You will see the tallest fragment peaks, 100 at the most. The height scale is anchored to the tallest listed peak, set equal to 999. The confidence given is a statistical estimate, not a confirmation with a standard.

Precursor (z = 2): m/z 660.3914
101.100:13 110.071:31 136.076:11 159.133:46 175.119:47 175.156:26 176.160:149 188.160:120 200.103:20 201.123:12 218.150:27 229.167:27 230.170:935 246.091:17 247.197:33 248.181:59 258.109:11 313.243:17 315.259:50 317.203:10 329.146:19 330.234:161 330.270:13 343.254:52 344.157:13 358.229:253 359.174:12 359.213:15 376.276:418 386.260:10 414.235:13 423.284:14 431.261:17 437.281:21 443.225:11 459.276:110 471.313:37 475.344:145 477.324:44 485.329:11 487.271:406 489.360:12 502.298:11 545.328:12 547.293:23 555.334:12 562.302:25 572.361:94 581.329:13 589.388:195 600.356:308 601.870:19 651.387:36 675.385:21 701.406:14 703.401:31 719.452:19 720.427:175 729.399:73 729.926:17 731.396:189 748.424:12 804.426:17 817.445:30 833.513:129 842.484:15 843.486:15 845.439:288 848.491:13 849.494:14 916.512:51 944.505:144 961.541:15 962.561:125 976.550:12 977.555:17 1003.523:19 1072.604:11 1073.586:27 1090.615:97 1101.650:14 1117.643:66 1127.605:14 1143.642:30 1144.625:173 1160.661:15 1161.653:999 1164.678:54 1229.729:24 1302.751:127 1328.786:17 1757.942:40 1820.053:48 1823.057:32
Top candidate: (+229.16)-QELMNVK(+229.16)
ID confidence: high, 99%
Elemental formula: C52[13C]8H104N12[15N]2O16S
Mass error: -0.2 ppm
Matched intensity: 57%
Cleavages seen: 6 of 6
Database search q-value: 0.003
Cleavage: one end was not made by the enzyme
Matched peaks: 230.17 [cleaved tag], 376.28 [y1], 487.27 [b2], 600.36 [b3], 845.44 [b5], 358.23 [b1], 589.39 [y3], 731.40 [b4], 720.43 [y4], 330.23 [a1], 475.34 [y2], 944.51 [b6], 833.51 [y5], 962.56 [y6], 459.28 [a2], 572.36 [a3], 916.51 [a6], 651.39 [p-H2O++], 703.40 [y4-NH3], 817.45 [a5], 246.09 [int MN], 359.17 [int LMN]

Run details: Organism of origin: Homo sapiens. Conditions of this sample: material: esophageal biopsy; multiplexed: Barrett's esophagus, paired adjacent normal and non-Barrett's control biopsies. The digesting enzyme was trypsin. The instrument was Q Exactive HF-X. Fragment m/z values are singly charged equivalents where a charge could be assigned, and as recorded otherwise.